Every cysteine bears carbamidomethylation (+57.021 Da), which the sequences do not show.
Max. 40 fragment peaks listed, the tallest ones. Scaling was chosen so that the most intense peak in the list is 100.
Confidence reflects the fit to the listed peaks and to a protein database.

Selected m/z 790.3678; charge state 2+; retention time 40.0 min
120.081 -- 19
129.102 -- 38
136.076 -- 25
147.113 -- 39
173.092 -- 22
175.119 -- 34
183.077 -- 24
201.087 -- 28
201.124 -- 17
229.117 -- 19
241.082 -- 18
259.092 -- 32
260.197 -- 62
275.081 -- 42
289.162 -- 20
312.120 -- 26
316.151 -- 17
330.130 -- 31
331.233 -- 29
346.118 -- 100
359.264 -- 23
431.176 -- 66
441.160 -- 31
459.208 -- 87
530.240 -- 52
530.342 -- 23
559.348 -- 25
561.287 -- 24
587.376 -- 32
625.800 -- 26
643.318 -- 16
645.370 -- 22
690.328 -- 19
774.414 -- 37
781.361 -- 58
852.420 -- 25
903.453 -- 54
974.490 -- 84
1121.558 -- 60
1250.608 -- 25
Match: EAEEFAEEDKINR
Confidence: 0.99
Runners-up: nothing close
Modifications: none; Monoisotopic mass: 1578.7162 Da; Backbone bonds with an ion: 10 of 12; Source protein: Bip (GL50803_0017121, A0A644F4P9); Protein positions: 548-560; Order taken from the database: E1-A2, K10-I11
Assigned peaks:
  120.081 immonium F
  173.092 a(2)
  175.119 y(1)
  183.077 b(2)-H2O
  201.087 b(2)
  241.082 int. EE-H2O
  259.092 int. EE
  289.162 y(2)
  312.120 b(3)-H2O
  330.130 b(3)
  441.160 b(4)-H2O
  530.342 y(4)
  561.287 y(9)^2+
  625.800 y(10)^2+
  645.370 y(5)
  690.328 y(11)^2+
  774.414 y(6)
  781.361 precursor-H2O^2+
  903.453 y(7)
  974.490 y(8)
  1121.558 y(9)
  1250.608 y(10)

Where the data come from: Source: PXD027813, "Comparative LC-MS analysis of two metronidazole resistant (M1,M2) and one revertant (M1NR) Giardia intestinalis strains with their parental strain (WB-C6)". organism=Giardia lamblia ATCC 50803. Sample conditions: material: trophozoite cells; medium: TYI-S-33; strain: WB-C6; genotype: parental, metronidazole sensitive. Enzyme: trypsin. Instrument and fragmentation method: Q Exactive Plus, HCD.